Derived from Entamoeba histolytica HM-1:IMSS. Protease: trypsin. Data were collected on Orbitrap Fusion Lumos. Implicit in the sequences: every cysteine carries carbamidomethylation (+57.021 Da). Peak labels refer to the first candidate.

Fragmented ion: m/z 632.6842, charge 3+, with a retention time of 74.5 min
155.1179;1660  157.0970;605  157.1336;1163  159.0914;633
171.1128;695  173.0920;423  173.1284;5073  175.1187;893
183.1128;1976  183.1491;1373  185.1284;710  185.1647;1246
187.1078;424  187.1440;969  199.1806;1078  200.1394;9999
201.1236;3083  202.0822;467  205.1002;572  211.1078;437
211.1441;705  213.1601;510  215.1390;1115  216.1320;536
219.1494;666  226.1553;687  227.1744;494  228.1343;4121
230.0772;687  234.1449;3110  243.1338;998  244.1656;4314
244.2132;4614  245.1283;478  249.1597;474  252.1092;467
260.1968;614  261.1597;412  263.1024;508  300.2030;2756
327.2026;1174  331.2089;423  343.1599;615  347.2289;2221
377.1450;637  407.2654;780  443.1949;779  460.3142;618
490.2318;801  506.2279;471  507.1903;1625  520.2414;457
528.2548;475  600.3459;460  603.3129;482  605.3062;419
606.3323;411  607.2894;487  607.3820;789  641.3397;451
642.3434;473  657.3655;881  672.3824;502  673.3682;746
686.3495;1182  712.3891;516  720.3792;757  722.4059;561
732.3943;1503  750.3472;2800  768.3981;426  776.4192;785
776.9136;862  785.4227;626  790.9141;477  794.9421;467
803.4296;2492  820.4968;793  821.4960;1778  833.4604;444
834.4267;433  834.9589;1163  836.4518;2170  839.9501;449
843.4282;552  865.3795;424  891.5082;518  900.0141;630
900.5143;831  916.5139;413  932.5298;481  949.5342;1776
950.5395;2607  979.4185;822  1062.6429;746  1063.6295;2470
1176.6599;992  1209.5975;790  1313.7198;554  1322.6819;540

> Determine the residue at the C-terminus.
K (lysine).

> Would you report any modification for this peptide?
None.

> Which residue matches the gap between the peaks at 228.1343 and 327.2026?
The match is valine (V): gap 99.0683, residue mass 99.0684.

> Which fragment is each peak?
{"y2+ +SK": 234.14, "y3+ +L": 347.23, "y4+ +I": 460.31, "y5+ +F": 607.38, "y6+ +D": 722.41, "y7+ +N": 836.45, "y8+ +L": 949.53, "y10+ +NL": 1176.66, "y11+ +H": 1313.72, "y11++": 657.37, "y13++ +QQ": 785.42, "y14++ +V": 834.96, "b2+ +NL": 228.13, "b3+ +V": 327.20, "b6+ +QQH": 720.38, "b7+ +N": 834.43, "y2-H2O+": 216.13, "y12-H2O++": 712.39, "y13-H2O++": 776.42, "y13-NH3++": 776.91, "b2-NH3+": 211.11, "a2+": 200.14, "internal LND": 343.16, "internal NDF": 377.15, "internal LNDF": 490.23}

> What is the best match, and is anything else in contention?
- NLVQQHNLLNDFILSK	firm
Probably co-isolated: KDFELVAINDPFM(+15.99)DPK (3+, m/z 632.31): y2+ 244.17, y4+ 506.23, b4+ 520.24, b6+ 732.39, y6+ 750.35, b7+ 803.43, y7+ 865.38, b8+ 916.51, y8+ 979.42